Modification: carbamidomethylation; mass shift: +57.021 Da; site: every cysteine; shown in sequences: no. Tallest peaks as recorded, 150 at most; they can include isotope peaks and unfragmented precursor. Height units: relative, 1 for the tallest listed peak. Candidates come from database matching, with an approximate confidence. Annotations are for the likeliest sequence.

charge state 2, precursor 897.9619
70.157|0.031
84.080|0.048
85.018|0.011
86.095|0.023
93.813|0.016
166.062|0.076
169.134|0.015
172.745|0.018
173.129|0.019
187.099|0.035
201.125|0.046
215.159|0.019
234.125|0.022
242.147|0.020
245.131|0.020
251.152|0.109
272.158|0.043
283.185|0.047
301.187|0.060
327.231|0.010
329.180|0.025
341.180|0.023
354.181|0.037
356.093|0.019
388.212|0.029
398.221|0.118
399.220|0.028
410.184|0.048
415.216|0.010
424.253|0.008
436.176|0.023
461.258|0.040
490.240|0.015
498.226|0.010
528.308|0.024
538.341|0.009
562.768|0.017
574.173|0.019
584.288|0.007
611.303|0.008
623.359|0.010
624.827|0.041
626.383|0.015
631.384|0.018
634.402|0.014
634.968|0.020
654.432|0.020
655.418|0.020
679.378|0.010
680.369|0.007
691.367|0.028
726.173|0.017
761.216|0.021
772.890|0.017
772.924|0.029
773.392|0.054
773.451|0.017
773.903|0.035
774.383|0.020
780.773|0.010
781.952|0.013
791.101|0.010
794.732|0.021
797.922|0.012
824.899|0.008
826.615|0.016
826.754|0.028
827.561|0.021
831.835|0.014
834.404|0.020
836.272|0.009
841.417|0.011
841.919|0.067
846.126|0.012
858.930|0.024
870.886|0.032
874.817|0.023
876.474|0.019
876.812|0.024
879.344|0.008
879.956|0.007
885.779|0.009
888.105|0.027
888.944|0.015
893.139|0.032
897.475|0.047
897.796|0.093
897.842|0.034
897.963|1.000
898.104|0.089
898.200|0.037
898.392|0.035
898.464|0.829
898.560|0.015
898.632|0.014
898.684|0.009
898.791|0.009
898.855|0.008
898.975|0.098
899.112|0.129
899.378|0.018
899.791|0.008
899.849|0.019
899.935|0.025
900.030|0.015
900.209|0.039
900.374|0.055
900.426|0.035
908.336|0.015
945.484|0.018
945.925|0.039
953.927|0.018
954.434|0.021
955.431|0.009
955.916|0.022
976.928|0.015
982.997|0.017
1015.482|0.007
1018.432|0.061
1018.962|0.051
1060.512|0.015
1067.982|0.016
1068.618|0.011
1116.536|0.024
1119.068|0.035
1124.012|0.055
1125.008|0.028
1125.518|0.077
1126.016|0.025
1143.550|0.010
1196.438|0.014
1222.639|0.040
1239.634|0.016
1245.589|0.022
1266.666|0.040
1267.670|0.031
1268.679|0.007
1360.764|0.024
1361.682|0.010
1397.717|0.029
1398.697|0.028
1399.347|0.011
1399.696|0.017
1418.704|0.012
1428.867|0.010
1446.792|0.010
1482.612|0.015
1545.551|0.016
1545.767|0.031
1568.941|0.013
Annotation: no assignments
Best candidate: unknown
Measured neutral mass: 1793.909 Da

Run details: The digesting enzyme was trypsin. Fragment ions were generated by CID.